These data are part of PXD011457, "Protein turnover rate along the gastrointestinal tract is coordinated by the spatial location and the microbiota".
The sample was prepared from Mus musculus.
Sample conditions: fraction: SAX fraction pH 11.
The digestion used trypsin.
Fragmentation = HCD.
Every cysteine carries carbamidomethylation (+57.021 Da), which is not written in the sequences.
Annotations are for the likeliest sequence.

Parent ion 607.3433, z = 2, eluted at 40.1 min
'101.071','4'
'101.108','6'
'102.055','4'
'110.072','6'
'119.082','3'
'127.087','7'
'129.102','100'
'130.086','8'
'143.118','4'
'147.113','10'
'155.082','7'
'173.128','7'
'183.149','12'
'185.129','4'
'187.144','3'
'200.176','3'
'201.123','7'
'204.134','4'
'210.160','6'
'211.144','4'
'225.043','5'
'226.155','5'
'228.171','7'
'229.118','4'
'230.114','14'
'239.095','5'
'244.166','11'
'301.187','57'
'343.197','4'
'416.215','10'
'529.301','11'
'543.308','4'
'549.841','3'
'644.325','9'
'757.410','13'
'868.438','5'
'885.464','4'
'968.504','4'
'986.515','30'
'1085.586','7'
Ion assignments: 101.071 = Imm-Q | 101.108 = a1 | 127.087 = GP-CO internal | 129.102 = y1-H2O | 130.086 = y1-NH3 | 147.113 = y1 | 155.082 = GP internal | 173.128 = VT-CO internal | 200.176 = a2 | 201.123 = VT internal | 210.160 = b2-H2O | 211.144 = b2-NH3 | 226.155 = y2-H2O | 228.171 = b2 | 229.118 = LD internal | 230.114 = TQ internal | 244.166 = y2 | 301.187 = y3 | 343.197 = b6²⁺ | 416.215 = y4 | 529.301 = y5 | 644.325 = y6 | 757.410 = y7 | 868.438 = y8-NH3 | 885.464 = y8 | 968.504 = y9-H2O | 986.515 = y9 | 1085.586 = y10
Sequence: KVTQLDLDGPK [very high]
Modified residues: none
Calculated monoisotopic mass: 1212.6714 Da
Mass error: +0.5 ppm
Observed mass: 1212.672 Da
Residues whose order the peaks leave open: none